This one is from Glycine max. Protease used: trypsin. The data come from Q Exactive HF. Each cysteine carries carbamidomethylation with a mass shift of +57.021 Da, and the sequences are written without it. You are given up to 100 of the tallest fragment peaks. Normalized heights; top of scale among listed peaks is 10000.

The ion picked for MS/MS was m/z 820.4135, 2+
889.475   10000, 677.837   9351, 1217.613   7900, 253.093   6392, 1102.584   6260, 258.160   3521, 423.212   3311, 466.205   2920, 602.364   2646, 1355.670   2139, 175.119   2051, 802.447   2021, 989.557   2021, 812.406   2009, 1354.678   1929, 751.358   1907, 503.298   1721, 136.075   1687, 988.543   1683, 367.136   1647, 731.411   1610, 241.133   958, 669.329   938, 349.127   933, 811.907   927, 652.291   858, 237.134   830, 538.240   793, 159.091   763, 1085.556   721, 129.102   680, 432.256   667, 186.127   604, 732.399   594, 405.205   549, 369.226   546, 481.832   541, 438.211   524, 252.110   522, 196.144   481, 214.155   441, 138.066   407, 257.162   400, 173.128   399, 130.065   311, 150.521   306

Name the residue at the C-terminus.
Arginine, symbol R.

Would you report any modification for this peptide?
Negative.

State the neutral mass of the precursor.
Take the m/z, subtract 1.00728, multiply what remains by 2, and you get 1638.812 Da.

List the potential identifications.
WVHDNVSAEVAASVR
Estimated confidence: 99%
Other possibilities: n/a

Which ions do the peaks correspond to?
159.09 immonium W | 175.12 y1 | 237.13 internal VH | 253.09 internal HD | 257.16 y2-NH3 | 258.16 a2 | 367.14 internal HDN | 405.21 b3-H2O | 423.21 b3 | 432.26 y4 | 466.21 internal VHDN | 503.30 y5 | 538.24 b4 | 602.36 y6 | 652.29 b5 | 669.33 y13-NH3²⁺ | 677.84 y13²⁺ | 731.41 y7 | 751.36 b6 | 802.45 y8 | 811.91 parent-NH3²⁺ | 889.48 y9 | 988.54 y10 | 1085.56 y11-NH3 | 1102.58 y11 | 1217.61 y12 | 1354.68 y13 | 1355.67 y13 iso1

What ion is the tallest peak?
The signal at m/z 889.475 corresponds to y9, namely the last 9 residues (SAEVAASVR), charge 1+.

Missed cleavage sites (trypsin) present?
Count: 0.